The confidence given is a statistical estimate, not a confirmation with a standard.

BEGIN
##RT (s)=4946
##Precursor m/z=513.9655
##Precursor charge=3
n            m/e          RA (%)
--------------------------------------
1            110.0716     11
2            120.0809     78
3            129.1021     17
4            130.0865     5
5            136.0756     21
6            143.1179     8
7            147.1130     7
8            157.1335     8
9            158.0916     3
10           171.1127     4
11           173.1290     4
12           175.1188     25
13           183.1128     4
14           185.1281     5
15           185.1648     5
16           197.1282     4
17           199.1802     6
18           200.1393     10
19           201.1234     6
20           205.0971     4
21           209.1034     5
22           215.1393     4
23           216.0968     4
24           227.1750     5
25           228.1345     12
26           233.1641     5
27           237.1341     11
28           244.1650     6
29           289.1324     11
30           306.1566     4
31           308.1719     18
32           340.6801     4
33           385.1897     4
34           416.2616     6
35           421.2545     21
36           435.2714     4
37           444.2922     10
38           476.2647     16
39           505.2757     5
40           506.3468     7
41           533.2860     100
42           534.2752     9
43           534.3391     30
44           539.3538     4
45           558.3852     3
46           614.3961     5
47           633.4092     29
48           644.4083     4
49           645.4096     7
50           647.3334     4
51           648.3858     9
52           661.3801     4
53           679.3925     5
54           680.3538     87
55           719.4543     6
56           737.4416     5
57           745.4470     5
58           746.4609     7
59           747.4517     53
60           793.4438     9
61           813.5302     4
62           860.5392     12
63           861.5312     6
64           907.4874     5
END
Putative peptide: VHALLVNIFGGIMR - 0.99
PTMs: none; Chemical formula: C71H118N20O16S; Theoretical neutral mass: 1538.8755 Da; Mass error: -0.6 ppm; Intensity explained: 76%; Bonds covered: 11 of 13; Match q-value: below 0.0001; Species: Nasonia vitripennis; Neutral mass: 1538.875 Da; Residues the ladder does not order: V1-H2, G11-I12
Labelled peaks: 110.07 = immonium H, 120.08 = immonium F, 143.12 = int. GI-CO, 157.13 = int. AL-CO, 158.09 = y1-NH3, 171.11 = int. GI, 175.12 = y1, 185.13 = int. AL, 199.18 = int. LL-CO, 200.14 = int. NI-CO, 205.10 = int. FG, 209.10 = int. HA, 227.18 = int. LL, 228.13 = int. NI, 237.13 = b2, 289.13 = y2-NH3, 306.16 = y2, 308.17 = b3, 340.68 = y6²⁺, 421.25 = b4, 435.27 = int. HALL, 476.26 = y4, 506.35 = a5, 533.29 = y5, 534.34 = b5, 633.41 = b6, 680.35 = y6, 719.45 = a7, 747.45 = b7, 793.44 = y7, 860.54 = b8, 907.49 = y8

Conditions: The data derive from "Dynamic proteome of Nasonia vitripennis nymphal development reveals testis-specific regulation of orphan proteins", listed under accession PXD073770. Origin (species): Nasonia vitripennis. The digesting enzyme was trypsin. The experiment used Q Exactive HF as its mass spectrometer.